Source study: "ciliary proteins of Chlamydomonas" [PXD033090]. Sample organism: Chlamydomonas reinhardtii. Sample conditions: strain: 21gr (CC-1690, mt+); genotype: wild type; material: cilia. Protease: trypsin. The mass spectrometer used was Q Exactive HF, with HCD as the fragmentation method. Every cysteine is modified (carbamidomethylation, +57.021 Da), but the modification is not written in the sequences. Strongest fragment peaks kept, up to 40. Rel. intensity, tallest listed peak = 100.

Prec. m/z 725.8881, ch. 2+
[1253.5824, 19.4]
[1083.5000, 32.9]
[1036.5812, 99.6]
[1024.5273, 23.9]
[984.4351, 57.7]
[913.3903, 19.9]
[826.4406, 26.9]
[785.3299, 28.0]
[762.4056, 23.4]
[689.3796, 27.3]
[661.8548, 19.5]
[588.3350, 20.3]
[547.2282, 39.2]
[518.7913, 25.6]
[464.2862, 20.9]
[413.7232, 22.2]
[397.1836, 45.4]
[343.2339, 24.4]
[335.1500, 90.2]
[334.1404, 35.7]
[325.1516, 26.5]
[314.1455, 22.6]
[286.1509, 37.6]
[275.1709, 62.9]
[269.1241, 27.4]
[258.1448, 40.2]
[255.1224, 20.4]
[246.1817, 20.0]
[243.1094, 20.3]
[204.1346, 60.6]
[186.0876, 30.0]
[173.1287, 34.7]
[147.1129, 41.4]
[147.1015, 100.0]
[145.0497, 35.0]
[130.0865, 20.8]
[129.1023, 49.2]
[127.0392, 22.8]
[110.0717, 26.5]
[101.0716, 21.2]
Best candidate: GAGGATPLHTALEAGK
P(correct): 99%
Could also be: none found
Modified residues: none
Formula: C62H103N19O21
Theoretical neutral mass: 1449.7576 Da
Mass error: +2.8 ppm
Intensity explained: 51%
Bond coverage: 11 of 15
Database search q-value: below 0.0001
Protein: Flagellar associated protein (CHLRE_14g614850v5, A0A2K3CXH6)
Location: 102-117
Species: Chlamydomonas reinhardtii
Neutral mass: 1449.762 Da
Stretches of unproven order: G1-A2, P7-L8, A11-E13
Peak labels: 147.1129 y1+, 204.1346 y2+, 275.1709 y3+, 588.3350 y6+, 689.3796 y7+, 826.4406 y8+, 413.7232 y8++, 1036.5812 y10+, 518.7913 y10++, 661.8548 y14++, 186.0876 b3+, 243.1094 b4+, 314.1455 b5+, 129.1023 y1-H2O+, 130.0865 y1-NH3+, 258.1448 y3-NH3+, 397.1836 b6-H2O+, 101.0716 a2+, 286.1509 a5+, 110.0717 imm(H)